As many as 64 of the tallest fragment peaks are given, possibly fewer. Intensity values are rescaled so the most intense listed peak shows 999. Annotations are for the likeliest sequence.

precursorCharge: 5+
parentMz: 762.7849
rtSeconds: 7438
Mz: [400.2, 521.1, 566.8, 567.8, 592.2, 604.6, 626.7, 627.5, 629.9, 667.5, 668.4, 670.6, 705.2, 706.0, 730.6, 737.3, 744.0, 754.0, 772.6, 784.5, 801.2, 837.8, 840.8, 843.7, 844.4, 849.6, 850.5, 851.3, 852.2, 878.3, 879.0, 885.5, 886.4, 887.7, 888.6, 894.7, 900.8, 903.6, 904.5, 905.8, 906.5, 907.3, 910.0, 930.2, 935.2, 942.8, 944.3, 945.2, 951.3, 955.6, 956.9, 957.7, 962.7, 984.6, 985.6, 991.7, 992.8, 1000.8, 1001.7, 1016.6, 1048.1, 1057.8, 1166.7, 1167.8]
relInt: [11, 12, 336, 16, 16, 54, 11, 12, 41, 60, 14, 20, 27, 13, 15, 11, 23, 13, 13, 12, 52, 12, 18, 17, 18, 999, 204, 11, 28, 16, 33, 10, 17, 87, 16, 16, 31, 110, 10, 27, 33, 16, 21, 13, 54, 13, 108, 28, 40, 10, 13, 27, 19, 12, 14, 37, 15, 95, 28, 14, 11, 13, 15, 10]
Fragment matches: 903.6 = y8+, 744.0 = y13++, 801.2 = y15++ +GG, 849.6 = y16++ +P, 910.0 = y25+++, 852.2 = b16++, 887.7 = b17++ +A, 944.3 = b18++ +L, 1000.8 = b19++ +L, 991.7 = b19-H2O++, 904.5 = y8+ isotope
Assignment: VTVDVGIAEAKPEDYDALLIPGGFSPDHLRGDTEGR - strong
Mods: none
Calculated mass: 3808.8908 Da
From protein: Uncharacterized protein SAV1875 (SAV1875, P0A0K0)
Residues: 51-86
Organism: Staphylococcus aureus
Measured neutral mass: 3808.888 Da
Residues whose order the peaks leave open: V1-K11, P12-D16, F24-H28, L29-R36

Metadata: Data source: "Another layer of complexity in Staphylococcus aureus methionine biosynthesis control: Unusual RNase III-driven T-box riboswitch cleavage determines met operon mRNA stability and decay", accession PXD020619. Sample species: Staphylococcus aureus subsp. aureus str. Newman. Peptides were produced with trypsin as the protease. Precursor fragmentation: CID. Fragment m/z values are accurate only to about 0.5.